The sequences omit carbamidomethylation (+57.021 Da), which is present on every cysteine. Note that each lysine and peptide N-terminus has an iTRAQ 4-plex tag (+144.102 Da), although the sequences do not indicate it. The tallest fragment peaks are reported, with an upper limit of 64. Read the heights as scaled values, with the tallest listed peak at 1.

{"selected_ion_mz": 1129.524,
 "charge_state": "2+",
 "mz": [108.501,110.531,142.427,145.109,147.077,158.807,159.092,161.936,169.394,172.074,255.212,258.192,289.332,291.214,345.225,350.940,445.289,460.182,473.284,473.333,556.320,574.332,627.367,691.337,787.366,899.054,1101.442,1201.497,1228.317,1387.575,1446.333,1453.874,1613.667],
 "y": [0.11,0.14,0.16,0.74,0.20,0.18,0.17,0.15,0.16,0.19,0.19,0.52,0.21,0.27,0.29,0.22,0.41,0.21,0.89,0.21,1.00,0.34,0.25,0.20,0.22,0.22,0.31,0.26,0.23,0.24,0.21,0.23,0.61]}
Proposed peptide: ISQTAPEWTAQAMEAQMAQ with a sodium ion in place of a proton (+21.982 Da) (unlocalised)
Conf.: 0.40
Peak labels: cleaved tag at 145.109; y1 at 147.077; imm W at 159.092; b1 at 258.192; b2 at 345.225; a3 at 445.289; y4-NH3 at 460.182; b3 at 473.284; b4-H2O at 556.320; b4 at 574.332; y11 at 1201.497; y12 at 1387.575; y14 at 1613.667

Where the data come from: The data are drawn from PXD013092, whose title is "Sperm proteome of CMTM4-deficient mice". Origin (species): Mus musculus. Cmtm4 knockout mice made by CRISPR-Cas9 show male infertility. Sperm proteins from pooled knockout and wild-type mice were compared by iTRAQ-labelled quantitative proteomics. Pooled sperm proteins reduced with DTT, alkylated with iodoacetamide, trypsin digested overnight, iTRAQ labelled; analysed on a Q Exactive. The sample: material: sperm; itraq mix: Cmtm4 knockout and wild type. Peptides were produced with trypsin as the protease. The mass spectrometer was Q Exactive.